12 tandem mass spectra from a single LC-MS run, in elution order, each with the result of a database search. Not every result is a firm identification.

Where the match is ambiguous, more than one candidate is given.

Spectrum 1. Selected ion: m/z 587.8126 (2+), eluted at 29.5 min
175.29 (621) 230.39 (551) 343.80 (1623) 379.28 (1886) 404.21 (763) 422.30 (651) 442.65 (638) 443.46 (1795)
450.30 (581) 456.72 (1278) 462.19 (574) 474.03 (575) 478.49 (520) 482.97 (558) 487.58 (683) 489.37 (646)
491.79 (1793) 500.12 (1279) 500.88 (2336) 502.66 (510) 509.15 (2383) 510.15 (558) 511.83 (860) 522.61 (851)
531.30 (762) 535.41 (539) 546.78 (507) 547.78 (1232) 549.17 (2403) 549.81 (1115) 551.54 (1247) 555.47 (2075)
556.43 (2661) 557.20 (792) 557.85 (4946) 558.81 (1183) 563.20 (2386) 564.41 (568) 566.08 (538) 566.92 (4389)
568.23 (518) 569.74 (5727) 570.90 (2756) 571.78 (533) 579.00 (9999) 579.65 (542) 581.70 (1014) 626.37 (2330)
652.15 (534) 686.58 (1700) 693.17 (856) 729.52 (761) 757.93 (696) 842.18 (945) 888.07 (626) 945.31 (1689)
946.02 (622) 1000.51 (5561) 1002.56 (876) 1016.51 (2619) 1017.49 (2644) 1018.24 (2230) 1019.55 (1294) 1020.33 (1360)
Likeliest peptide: (tmt)-GYVHAQDR (prob. 98%)
Monoisotopic mass: 1173.6094 Da | Cleavages seen: 6 of 7 | Protein: Penicillin acylase 2 (PAPYR_10525, A0ABQ8UCX8)
Ion assignments:
y(1) +R 175.29
y(4) +AQD 489.37
y(5) +H 626.37
b(2) +(tmt)-GY 450.30
b(3) +V 549.17
b(4) +H 686.58
b(4)^2 343.80
b(5)^2 +A 379.28
b(6)^2 +Q 443.46
b(7) +D 1000.51
b(7)^2 500.88
b(3)-H2O 531.30
a(2) 422.30
a(5) 729.52
parent-H2O^2 579.00

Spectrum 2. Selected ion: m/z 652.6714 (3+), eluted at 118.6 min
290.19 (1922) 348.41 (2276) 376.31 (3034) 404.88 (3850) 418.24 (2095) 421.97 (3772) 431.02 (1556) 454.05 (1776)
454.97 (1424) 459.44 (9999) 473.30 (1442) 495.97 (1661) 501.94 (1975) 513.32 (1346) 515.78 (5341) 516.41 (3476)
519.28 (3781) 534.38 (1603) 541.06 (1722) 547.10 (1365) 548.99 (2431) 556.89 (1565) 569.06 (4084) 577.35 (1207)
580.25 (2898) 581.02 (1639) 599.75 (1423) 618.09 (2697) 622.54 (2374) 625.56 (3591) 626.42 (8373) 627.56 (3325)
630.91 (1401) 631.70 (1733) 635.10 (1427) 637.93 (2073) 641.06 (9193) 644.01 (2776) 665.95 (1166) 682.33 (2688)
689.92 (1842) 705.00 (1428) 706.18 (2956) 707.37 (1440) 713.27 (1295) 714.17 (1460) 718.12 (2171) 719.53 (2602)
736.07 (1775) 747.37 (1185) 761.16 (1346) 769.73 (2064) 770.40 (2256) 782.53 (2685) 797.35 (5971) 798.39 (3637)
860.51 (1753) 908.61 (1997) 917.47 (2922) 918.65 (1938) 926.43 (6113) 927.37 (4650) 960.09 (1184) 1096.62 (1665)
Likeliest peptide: (tmt)-IVAISM(ox)GLEDYTQDR (prob. 99%)
Monoisotopic mass: 1954.9873 Da | Cleavages seen: 11 of 14 | Protein: Citrate lyase alpha chain (PAPYR_9652, A0ABQ8U7X2)
Ion assignments:
y(2) +DR 290.19
y(3) +Q 418.24
y(4) +T 519.28
y(5) +Y 682.33
y(6) +D 797.35
y(7) +E 926.43
y(9) +GL 1096.62
y(9)^2 548.99
y(10)^2 +M(ox) 622.54
y(11)^2 +S 665.95
b(3) +(tmt)-IVA 513.32
b(4) +I 626.42
b(6) +SM(ox) 860.51
b(7) +G 917.47
b(7)^2 459.44
b(8)^2 +L 515.78
b(9)^2 +E 580.25
b(10)^2 +D 637.93
b(11)^2 +Y 719.53
b(12)^2 +T 770.40
b(4)+i 627.56
y(6)+i 798.39
b(7)+i 918.65
y(7)+i 927.37

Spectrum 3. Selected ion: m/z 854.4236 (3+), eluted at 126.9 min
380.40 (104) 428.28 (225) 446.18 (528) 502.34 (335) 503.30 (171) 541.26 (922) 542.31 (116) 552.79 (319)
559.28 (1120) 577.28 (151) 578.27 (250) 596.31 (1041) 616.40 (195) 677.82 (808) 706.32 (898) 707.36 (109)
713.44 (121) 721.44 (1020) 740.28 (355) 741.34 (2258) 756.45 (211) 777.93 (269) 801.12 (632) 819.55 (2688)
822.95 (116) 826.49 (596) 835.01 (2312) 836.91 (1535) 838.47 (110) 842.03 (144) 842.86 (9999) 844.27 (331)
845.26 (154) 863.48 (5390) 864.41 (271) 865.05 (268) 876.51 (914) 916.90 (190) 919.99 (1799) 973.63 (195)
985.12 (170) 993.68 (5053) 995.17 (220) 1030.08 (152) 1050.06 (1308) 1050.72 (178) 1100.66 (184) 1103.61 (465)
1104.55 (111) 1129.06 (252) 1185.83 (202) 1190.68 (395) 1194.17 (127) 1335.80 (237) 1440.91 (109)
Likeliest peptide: (tmt)-LGQLDPC(cam)DSMNDQEILTQVR (prob. 60%)
Ion assignments:
b(5) 756.45

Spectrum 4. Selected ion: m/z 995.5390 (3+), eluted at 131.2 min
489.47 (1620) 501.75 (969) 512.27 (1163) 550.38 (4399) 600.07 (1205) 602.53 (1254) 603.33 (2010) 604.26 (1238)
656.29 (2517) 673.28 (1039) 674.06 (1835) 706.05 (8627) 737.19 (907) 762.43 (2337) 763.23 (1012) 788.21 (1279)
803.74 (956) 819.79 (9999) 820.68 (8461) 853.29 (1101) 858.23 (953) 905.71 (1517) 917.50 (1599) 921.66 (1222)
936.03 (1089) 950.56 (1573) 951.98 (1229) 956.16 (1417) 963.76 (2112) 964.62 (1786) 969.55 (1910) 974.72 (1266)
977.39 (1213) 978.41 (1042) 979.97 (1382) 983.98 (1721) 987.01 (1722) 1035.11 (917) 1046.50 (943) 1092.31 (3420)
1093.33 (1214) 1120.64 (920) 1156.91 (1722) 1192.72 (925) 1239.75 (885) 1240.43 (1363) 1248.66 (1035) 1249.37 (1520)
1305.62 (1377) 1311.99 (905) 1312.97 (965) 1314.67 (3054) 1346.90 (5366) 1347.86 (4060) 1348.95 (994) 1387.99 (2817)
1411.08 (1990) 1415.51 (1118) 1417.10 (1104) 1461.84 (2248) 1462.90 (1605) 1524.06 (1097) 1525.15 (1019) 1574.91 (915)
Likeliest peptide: (tmt)-QPFRPEDVIVLN(deam)GNEEDEALLK(tmt) (prob. 90%); alternatively (tmt)-QPFRPEDVIVLNGN(deam)EEDEALLK(tmt) (prob. 5%)
Monoisotopic mass: 2983.5908 Da | Cleavages seen: 13 of 21 | Protein: Replication termination factor 2 (PAPYR_3448, A0ABQ8USB0)
Ion assignments for the leading candidate:
y(2) +LK(tmt) 489.47
y(6) 917.50
y(7) +E 1046.50
y(10) +GNE 1346.90
y(10)^2 674.06
y(11) +N(deam) 1461.84
y(12) +L 1574.91
y(12)^2 788.21
y(21)^2 1314.67
b(7)^2 550.38
b(8)^2 +V 600.07
b(9) +I 1311.99
b(10) +V 1411.08
b(10)^2 706.05
b(11) +L 1524.06
b(11)^2 762.43
b(12)^2 +N(deam) 819.79
b(14)^2 +GN 905.71
b(17)^2 +EED 1092.31
b(18)^2 +E 1156.91
b(20)^2 +AL 1248.66
b(20)-H2O^2 1239.75
y(3) or b(3) 602.53
y(10)+i 1347.86
y(11)+i 1462.90
b(11)+i 1525.15

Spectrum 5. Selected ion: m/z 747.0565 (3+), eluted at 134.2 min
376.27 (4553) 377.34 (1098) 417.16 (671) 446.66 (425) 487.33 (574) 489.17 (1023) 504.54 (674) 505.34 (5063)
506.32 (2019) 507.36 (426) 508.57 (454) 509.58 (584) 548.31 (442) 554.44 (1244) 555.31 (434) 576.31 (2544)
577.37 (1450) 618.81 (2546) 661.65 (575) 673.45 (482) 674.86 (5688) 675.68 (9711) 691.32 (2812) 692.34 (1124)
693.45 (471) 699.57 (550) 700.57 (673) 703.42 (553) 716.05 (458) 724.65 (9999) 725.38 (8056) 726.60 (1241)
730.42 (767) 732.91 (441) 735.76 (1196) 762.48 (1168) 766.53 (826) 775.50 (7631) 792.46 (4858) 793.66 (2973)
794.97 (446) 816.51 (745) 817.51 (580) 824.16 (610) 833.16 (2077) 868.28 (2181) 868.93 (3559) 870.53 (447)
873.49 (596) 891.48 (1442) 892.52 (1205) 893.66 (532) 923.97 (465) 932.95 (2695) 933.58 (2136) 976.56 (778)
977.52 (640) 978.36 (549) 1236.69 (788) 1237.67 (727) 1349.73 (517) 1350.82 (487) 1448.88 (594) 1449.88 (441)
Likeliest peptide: (tmt)-VVC(cam)DLC(cam)MQLVTDAEK(tmt) (prob. 99%)
Monoisotopic mass: 2238.1464 Da | Cleavages seen: 9 of 14 | Protein: Saposin B-type domain-containing protein (PAPYR_2129, A0ABQ8UT80)
Ion assignments:
y(1) +K(tmt) 376.27
y(2) +E 505.34
y(3) +A 576.31
y(4) +D 691.32
y(5) +T 792.46
y(6) +V 891.48
b(5) 816.51
b(6) +C(cam) 976.56
b(7)^2 +M 554.44
b(9)^2 +QL 674.86
b(10)^2 +V 724.65
b(13)^2 +TDA 868.28
y(2)-H2O 487.33
y(4)-H2O 673.45
y(6)-H2O 873.49
y(1)+i 377.34
y(2)+i 506.32
y(4)+i 692.34
y(5)+i 793.66

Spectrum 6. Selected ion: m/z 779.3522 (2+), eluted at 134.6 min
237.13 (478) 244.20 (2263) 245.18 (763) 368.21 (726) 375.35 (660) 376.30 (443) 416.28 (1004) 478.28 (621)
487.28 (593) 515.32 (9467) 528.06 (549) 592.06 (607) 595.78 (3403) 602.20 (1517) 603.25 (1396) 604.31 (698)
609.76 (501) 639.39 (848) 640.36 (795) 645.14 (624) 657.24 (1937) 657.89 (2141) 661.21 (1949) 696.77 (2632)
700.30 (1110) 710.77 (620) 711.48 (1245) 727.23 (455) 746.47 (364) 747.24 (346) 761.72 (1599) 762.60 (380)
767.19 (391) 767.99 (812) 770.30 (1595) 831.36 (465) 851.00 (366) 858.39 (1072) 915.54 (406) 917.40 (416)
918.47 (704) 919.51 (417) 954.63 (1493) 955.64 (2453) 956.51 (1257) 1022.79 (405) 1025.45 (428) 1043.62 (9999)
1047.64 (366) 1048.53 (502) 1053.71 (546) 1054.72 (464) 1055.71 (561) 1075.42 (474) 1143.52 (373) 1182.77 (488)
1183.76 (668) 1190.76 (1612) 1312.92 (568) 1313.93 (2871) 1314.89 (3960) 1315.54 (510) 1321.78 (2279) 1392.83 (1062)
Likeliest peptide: (tmt)-DAVPDMGQFMAM(ox) (prob. 99%)
Monoisotopic mass: 1556.6876 Da | Cleavages seen: 7 of 11 | Protein: Ubiquitinconjugating enzyme subfamily protein (PAPYR_6789, A0ABQ8UK41)
Ion assignments:
y(2) +AM(ox) 237.13
y(3) +M 368.21
y(6) +GQF 700.30
y(7) +M 831.36
b(2) +(tmt)-DA 416.28
b(6) 858.39
b(7) +G 915.54
b(9) +QF 1190.76
b(10) +M 1321.78
b(11) +A 1392.83
a(3) 487.28
y(4) or b(3) 515.32
y(9) or b(8) 1043.62
parent-H2O^2 770.30

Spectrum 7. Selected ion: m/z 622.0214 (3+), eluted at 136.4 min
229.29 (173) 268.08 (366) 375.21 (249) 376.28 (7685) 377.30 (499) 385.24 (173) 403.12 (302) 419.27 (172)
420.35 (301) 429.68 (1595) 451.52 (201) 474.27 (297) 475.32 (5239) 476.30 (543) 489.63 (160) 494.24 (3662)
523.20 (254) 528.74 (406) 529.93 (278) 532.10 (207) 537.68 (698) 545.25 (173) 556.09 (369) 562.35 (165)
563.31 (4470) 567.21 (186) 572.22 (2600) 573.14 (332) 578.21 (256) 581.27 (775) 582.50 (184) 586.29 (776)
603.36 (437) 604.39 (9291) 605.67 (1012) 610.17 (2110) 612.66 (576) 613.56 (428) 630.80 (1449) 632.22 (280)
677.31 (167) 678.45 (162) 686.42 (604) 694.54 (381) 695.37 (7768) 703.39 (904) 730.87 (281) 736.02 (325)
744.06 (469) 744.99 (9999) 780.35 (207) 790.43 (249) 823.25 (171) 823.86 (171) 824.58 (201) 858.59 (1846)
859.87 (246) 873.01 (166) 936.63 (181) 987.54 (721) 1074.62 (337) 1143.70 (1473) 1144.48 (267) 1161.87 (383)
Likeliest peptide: (tmt)-WQ(deam)SLIESSVEVK(tmt) (prob. 95%)
Monoisotopic mass: 1863.0395 Da | Cleavages seen: 9 of 11 | Protein: Small ribosomal subunit protein eS1 (PAPYR_7899, A0ABQ9YMN6)
Ion assignments:
y(1) +K(tmt) 376.28
y(2) +V 475.32
y(3) +E 604.39
y(4) +V 703.39
y(5) +S 790.43
b(2) +(tmt)-WQ(deam) 545.25
b(3) +S 632.22
b(5) +LI 858.59
b(5)^2 429.68
b(6) +E 987.54
b(6)^2 494.24
b(7) +S 1074.62
b(8)^2 +S 581.27
b(9)^2 +V 630.80
b(10)^2 +E 695.37
b(11)^2 +V 744.99
y(3)-H2O 586.29
b(7)-H2O^2 528.74
b(8)-H2O^2 572.22
b(11)-H2O^2 736.02
y(1)+i 377.30
y(2)+i 476.30

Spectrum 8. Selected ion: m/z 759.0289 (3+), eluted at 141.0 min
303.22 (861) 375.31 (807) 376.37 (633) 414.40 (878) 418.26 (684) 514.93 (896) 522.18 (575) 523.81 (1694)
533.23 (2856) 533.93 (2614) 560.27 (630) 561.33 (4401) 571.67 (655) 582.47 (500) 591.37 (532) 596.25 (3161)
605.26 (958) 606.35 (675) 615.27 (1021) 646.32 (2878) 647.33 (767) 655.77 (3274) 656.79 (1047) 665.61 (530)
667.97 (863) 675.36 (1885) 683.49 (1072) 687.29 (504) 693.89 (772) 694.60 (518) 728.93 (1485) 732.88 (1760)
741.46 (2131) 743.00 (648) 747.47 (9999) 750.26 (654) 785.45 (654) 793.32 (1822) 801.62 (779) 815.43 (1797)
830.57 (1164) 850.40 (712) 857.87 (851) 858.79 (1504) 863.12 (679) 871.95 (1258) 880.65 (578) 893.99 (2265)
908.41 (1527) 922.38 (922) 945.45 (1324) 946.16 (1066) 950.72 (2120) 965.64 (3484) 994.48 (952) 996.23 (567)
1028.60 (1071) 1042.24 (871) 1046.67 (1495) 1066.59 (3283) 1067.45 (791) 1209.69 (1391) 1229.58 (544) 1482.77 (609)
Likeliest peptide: (tmt)-LAFPN(deam)GDTYTGDFLDDQR (prob. 95%)
Monoisotopic mass: 2274.0643 Da | Cleavages seen: 13 of 17 | Protein: MORN motif protein (PAPYR_3775, A0ABQ8UNL6)
Ion assignments:
y(2) +QR 303.22
y(3) +D 418.26
y(4) +D 533.23
y(5) +L 646.32
y(6) +F 793.32
y(7) +D 908.41
y(8) +G 965.64
y(9) +T 1066.59
y(9)^2 533.93
y(10) +Y 1229.58
y(10)^2 615.27
y(15)^2 857.87
b(2) +(tmt)-LA 414.40
b(3) +F 561.33
b(6) +PN(deam)G 830.57
b(7) +D 945.45
b(8) +T 1046.67
b(8)^2 523.81
b(9) +Y 1209.69
b(9)^2 605.26
b(10)^2 +T 655.77
b(12) +GD 1482.77
b(13)^2 +F 815.43
b(14)^2 +L 871.95
y(13)-H2O^2 743.00
y(16)-H2O^2 922.38
b(8)-H2O 1028.60
b(9)-H2O^2 596.25
b(11)-H2O^2 675.36
b(12)-H2O^2 732.88
b(14)-H2O^2 863.12
b(17)-H2O^2 1042.24
y(5)+i 647.33
y(9)+i 1067.45

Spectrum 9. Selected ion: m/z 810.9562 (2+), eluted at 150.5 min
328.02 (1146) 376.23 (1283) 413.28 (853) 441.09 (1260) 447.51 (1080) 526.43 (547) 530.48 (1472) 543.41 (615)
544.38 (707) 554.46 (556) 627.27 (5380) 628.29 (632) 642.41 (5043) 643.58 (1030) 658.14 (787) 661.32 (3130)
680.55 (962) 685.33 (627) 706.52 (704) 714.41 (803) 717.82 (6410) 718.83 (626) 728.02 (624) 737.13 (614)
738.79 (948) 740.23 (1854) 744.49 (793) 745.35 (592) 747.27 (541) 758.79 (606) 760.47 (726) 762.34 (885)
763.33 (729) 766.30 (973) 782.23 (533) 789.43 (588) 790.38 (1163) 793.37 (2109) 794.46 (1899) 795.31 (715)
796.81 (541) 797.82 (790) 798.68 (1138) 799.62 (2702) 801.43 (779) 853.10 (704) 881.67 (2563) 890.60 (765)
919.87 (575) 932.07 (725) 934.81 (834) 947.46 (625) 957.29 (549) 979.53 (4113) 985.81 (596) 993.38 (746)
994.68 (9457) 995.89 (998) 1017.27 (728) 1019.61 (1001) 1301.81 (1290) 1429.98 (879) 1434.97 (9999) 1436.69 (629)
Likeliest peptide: (tmt)-AELVPAALPDDLPA (prob. 90%)
Monoisotopic mass: 1619.8973 Da | Cleavages seen: 6 of 13 | Protein: FYR N-terminal domain-containing protein (PAPYR_10610, A0ABQ8U5L4)
Ion assignments:
y(5) 530.48
y(6) +P 627.27
y(7) +L 740.23
y(10) +PAA 979.53
b(3) +(tmt)-AEL 543.41
b(4) +V 642.41
b(7) +PAA 881.67
b(8) +L 994.68
b(12) 1434.97
b(2)-NH3 413.28
y(6)+i 628.29
b(4)+i 643.58

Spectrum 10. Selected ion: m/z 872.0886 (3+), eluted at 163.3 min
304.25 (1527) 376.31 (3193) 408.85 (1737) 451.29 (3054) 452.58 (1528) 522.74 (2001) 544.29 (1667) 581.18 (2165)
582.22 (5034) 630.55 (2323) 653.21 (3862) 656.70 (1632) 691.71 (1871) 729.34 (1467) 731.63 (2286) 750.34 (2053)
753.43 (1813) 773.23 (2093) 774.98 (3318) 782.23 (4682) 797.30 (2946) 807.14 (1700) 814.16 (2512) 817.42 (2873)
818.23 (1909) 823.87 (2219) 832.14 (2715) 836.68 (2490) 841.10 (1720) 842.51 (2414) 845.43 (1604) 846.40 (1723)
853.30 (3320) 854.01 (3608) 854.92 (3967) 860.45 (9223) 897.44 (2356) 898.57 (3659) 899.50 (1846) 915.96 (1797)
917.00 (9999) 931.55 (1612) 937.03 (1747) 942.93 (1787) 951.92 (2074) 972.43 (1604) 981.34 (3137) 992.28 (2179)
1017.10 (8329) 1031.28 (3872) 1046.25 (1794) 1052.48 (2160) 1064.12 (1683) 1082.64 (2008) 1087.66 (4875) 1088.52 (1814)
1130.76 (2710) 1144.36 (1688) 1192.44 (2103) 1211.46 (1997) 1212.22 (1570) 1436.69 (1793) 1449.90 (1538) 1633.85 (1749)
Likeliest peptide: (tmt)-WTITEAGVSC(cam)DLAQAEAMFQ(deam)R (prob. 95%)
Monoisotopic mass: 2613.2406 Da | Cleavages seen: 12 of 20 | Protein: Narbonolide/10-deoxymethynolide synthase PikA1 (PAPYR_8948, A0ABQ8U9J5)
Ion assignments:
y(2) +Q(deam)R 304.25
y(3) +F 451.29
y(4) +M 582.22
y(5) +A 653.21
y(6) +E 782.23
y(7) +A 853.30
y(8) +Q 981.34
y(9) +A 1052.48
y(14)^2 814.16
b(5) 860.45
b(6) +A 931.55
b(8) +GV 1087.66
b(13) 1633.85
b(13)^2 817.42
b(15)^2 +QA 917.00
b(17)^2 +EA 1017.10
b(18)^2 +M 1082.64
b(16)-H2O^2 972.43
y(15)^2 or b(5)-H2O 842.51
b(8)+i 1088.52

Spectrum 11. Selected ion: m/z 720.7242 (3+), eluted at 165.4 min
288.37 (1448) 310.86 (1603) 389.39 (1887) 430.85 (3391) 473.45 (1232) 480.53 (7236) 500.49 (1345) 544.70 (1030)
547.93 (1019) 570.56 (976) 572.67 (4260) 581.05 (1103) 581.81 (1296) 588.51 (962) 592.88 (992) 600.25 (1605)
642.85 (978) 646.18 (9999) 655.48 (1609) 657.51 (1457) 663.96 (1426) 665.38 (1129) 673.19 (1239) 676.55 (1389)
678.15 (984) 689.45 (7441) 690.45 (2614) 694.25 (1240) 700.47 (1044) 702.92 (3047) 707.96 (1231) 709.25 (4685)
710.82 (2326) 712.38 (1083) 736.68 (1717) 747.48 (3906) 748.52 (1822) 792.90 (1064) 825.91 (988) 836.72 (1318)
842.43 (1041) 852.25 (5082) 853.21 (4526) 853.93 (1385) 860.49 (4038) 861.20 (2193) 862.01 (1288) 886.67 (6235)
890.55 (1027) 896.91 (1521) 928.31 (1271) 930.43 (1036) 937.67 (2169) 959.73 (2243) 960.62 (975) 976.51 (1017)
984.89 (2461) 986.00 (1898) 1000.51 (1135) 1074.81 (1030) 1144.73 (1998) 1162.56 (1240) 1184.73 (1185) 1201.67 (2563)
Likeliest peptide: (tmt)-LGSLFLVN(deam)SFYDNATLR (prob. 60%); alternatively (tmt)-LGSLFLVNSFYDN(deam)ATLR (prob. 30%)
Protein: Maspardin (PAPYR_4260, A0ABQ8UPT6)
Ion assignments for the leading candidate:
y(2) +LR 288.37
y(3) +T 389.39
y(6) +DNA 689.45
y(7) +Y 852.25
y(8)^2 +F 500.49
y(10) +N(deam)S 1201.67
b(5) 747.48
b(6) +L 860.49
b(7) +V 959.73
b(7)^2 480.53
b(8) +N(deam) 1074.81
b(11)^2 +SFY 736.68
b(14)^2 +DNA 886.67
b(9)-H2O^2 572.67
b(10)-H2O^2 646.18
y(6)+i 690.45
b(5)+i 748.52
b(7)+i 960.62

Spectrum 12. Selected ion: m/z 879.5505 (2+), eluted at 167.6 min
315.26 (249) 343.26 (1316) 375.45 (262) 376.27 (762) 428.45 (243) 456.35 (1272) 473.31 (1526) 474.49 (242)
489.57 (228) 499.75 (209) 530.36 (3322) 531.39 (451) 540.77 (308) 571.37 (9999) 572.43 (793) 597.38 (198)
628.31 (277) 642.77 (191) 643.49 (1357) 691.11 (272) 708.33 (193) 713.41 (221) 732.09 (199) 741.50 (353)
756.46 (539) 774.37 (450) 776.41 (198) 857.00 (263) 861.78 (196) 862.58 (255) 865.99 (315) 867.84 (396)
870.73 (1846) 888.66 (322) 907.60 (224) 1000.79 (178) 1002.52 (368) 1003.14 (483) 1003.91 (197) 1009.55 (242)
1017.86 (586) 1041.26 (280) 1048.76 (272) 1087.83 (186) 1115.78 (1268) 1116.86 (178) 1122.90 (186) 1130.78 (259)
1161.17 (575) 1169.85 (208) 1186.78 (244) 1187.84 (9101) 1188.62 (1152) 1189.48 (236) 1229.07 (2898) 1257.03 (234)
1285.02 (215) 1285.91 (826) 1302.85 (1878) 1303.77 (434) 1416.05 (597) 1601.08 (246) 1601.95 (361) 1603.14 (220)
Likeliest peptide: (tmt)-LLN(deam)GLFNIIGPK(tmt) (prob. 99%)
Monoisotopic mass: 1757.0857 Da | Cleavages seen: 11 of 11 | Protein: Glycolipid transfer protein (PAPYR_5931, A0ABQ8UIY4)
Ion assignments:
y(1) +K(tmt) 376.27
y(2) +P 473.31
y(3) +G 530.36
y(4) +I 643.49
y(5) +I 756.46
y(7) +FN 1017.86
y(8) +L 1130.78
y(9) +G 1187.84
y(10) +N(deam) 1302.85
y(11) +L 1416.05
b(1) +(tmt)-L 343.26
b(2) +L 456.35
b(3) +N(deam) 571.37
b(4) +G 628.31
b(5) +L 741.50
b(6) +F 888.66
b(7) +N 1002.52
b(8) +I 1115.78
b(9) +I 1229.07
b(10) +G 1285.91
y(9)-H2O 1169.85
a(1) 315.26
a(2) 428.45
a(5) 713.41
y(2)+i 474.49
y(3)+i 531.39
b(3)+i 572.43
b(8)+i 1116.86
y(10)+i 1303.77

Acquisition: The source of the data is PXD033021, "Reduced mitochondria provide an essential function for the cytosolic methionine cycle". The specimen is from Paratrimastix pyriformis. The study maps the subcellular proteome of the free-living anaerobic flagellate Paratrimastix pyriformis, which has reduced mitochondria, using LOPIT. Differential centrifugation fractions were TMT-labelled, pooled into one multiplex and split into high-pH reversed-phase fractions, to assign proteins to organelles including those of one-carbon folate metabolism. Sample details: material: cells; tmt channels: differential centrifugation subcellular fractions (LOPIT). Proteins were cut into peptides with trypsin. The mass spectrometer used was Orbitrap Fusion, with CID as the fragmentation method. Low-resolution MS/MS; allow 0.5 m/z on fragment masses.